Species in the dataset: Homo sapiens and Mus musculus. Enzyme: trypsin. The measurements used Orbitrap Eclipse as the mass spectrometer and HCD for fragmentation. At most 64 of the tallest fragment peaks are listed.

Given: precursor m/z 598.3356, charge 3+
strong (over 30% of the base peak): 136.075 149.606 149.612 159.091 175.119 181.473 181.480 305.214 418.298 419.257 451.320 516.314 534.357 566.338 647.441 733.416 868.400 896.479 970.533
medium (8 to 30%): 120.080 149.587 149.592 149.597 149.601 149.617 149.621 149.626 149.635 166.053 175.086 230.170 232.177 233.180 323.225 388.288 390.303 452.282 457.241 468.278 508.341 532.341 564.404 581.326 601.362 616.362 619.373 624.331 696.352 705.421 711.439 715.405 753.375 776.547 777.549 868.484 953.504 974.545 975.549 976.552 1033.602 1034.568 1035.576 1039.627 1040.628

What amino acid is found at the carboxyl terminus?
It is lysine (K).

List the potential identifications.
#1 (tmtpro)-NLSNYWLM(ox)K(tmtpro) (0.98)

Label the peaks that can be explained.
m/z 136.075: Imm-Y
m/z 159.091: Imm-W
m/z 305.214: intact tag
m/z 419.257: b1
m/z 451.320: y1
m/z 532.341: b2
m/z 534.357: y2-CH4SO
m/z 581.326: y2-NH3
m/z 601.362: b3-H2O
m/z 619.373: b3
m/z 647.441: y3-CH4SO
m/z 705.421: a4
m/z 711.439: y3
m/z 715.405: b4-H2O
m/z 733.416: b4
m/z 868.484: a5
m/z 896.479: b5